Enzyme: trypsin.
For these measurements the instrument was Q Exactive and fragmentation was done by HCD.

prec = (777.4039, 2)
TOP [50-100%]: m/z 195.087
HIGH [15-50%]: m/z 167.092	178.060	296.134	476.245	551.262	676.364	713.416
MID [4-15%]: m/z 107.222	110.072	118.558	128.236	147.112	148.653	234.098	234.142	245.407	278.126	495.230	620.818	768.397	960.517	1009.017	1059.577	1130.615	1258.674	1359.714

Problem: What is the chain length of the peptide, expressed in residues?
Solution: Residue count: 15.

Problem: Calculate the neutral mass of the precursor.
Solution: That works out to 1552.793 Da: (m/z − 1.00728) × 2.

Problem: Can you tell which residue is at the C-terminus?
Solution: Lysine, written K.

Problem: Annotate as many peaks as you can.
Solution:
m/z 110.072: Imm-H
m/z 147.112: y1
m/z 167.092: a2
m/z 195.087: b2
m/z 234.142: y2
m/z 278.126: b3-H2O
m/z 296.134: b3
m/z 476.245: y4
m/z 495.230: b5
m/z 676.364: y6
m/z 768.397: parent-H2O 2+
m/z 960.517: y9
m/z 1059.577: y10
m/z 1130.615: y11
m/z 1258.674: y12
m/z 1359.714: y13

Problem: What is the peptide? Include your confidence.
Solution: GHTQAVNAVTVNQSK
Posterior probability: 99%

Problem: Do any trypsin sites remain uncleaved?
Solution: Missed cleavages: none.